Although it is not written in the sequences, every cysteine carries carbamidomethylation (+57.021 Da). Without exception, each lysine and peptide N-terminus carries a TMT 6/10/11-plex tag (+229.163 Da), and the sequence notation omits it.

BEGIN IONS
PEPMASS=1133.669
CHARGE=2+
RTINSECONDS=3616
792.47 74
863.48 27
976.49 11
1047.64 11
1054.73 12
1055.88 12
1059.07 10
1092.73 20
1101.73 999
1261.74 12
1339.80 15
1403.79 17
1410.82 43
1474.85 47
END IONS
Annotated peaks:
* 792.47 = y(5)
* 863.48 = y(6)
* 1101.73 = b(5)-NH3
* 1403.79 = b(8)
* 1474.85 = b(9)
Likeliest peptide: M[+15.9949]QKE[+14.0157]ITALAPSTMK, low, 40%
Precursor neutral mass: 2265.323 Da

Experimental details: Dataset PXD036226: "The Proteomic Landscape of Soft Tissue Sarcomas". The sample was sourced from Homo sapiens. Conditions of this sample: material: formalin-fixed paraffin-embedded tumour tissue; clinical group: soft tissue sarcoma; mixed: 10 sarcoma patient samples plus pooled reference; fraction: high-pH fraction 04. Peptides were produced with trypsin as the protease. For these measurements the instrument was Orbitrap Fusion Lumos and fragmentation was done by CID. The fragment scans are low resolution (about ±0.5 m/z).